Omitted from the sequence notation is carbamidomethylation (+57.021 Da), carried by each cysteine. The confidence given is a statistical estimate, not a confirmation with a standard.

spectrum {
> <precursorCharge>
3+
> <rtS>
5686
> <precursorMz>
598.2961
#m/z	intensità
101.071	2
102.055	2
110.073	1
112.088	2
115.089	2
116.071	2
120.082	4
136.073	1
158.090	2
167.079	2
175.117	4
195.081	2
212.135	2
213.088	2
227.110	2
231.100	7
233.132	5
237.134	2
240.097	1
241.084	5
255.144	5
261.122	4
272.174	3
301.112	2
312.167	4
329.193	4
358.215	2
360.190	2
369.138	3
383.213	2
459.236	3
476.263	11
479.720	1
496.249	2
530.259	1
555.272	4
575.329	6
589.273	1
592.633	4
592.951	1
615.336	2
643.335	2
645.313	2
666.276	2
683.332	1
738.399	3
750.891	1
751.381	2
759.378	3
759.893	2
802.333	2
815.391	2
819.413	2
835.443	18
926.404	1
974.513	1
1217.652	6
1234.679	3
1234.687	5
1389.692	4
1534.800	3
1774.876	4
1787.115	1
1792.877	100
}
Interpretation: EEQGDSRRPYVFGPR
Posterior probability: 99%
PTMs: none; Molecular formula: C77H117N25O25; Mass error: +0.7 ppm; Intensity explained: 74%; Bond coverage: 10 of 14; Precursor neutral mass: 1791.866 Da; Specificity: one end was not made by the enzyme; Order taken from the database: Q3-D5, S6-R7
Labelled peaks: immonium Q = 101.071 | a1+ = 102.055 | immonium R-NH3 = 112.088 | immonium F = 120.082 | immonium Y = 136.073 | y1-NH3+ = 158.090 | y1+ = 175.117 | a2+ = 231.100 | b2-H2O+ = 241.084 | y2-NH3+ = 255.144 | y2+ = 272.174 | int QGD = 301.112 | y3-NH3+ = 312.167 | y3+ = 329.193 | int PYV = 360.190 | b3-H2O+ = 369.138 | y4-NH3+ = 459.236 | y4+ = 476.263 | b8++ = 479.720 | y5+ = 575.329 | y6+ = 738.399 | y13-NH3++ = 759.378 | b7+ = 802.333 | y7+ = 835.443 | y8-NH3+ = 974.513 | y10-NH3+ = 1217.652 | y10+ = 1234.679 | y12-NH3+ = 1389.692 | y13+ = 1534.800 | parent+ = 1792.877

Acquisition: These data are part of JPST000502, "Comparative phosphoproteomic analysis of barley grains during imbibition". Experimental condition: organism: Hordeum vulgare; strain: Golden Promise; material: embryo; extract: phosphopeptide enrichment (HAMMOC, titania). The peptides result from digestion with trypsin. The spectra were recorded on TripleTOF 5600.